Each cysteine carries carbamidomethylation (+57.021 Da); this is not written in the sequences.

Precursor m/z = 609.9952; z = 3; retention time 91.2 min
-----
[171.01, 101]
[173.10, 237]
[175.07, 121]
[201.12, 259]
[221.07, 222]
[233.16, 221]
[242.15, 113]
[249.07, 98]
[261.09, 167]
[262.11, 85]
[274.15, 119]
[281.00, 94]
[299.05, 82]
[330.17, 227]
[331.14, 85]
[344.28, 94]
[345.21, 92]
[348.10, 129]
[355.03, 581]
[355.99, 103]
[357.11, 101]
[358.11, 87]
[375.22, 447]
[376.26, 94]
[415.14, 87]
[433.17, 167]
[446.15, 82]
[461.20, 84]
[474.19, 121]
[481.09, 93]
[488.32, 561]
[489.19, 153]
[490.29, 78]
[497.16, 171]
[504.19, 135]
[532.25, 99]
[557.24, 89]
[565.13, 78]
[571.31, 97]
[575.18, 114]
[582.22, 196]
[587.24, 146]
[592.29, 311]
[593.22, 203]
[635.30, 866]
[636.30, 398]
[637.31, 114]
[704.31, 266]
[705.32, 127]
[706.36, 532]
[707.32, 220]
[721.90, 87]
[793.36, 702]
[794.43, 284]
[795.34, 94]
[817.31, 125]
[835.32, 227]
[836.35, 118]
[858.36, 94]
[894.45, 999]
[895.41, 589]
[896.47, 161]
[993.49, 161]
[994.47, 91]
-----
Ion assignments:
ion	m/z
y1	175.07
y2	274.15
y3	375.22
y4	488.32
y5	635.30
y6	706.36
y7	793.36
y8	894.45
y9	993.49
y9^2+	497.16
b2	201.12
b3	348.10
b4	461.20
b5	532.25
b7	704.31
b8	835.32
b3-18	330.17
b6-18	571.31
b8-18	817.31
a2	173.10
y3 iso1	376.26
y4 iso1	489.19
y5 iso1	636.30
b7 iso1	705.32
y6 iso1	707.32
y7 iso1	794.43
b8 iso1	836.35
y8 iso1	895.41
y9 iso1	994.47
Ranking:
#1 VTFLAGDMVTSAFLTVR, probability 99%
Modified residues: none; Calculated monoisotopic mass: 1826.9601 Da; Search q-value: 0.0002; Protein: Obscurin (OBSCN, Q5VST9); Species: Homo sapiens; Measured neutral mass: 1826.964 Da; Residues whose order the peaks leave open: V1-T2, G6-D7

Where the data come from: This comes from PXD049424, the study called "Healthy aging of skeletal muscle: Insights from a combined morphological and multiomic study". The sample was taken from Homo sapiens. Sample details: material: skeletal muscle biopsy; clinical group: healthy (no neuromuscular disorder); extract: whole tissue protein lysate, tryptic digest. Proteolytic enzyme: trypsin. MS instrument: Orbitrap Fusion Lumos | fragmentation: HCD. Fragment tolerance: 0.5 m/z.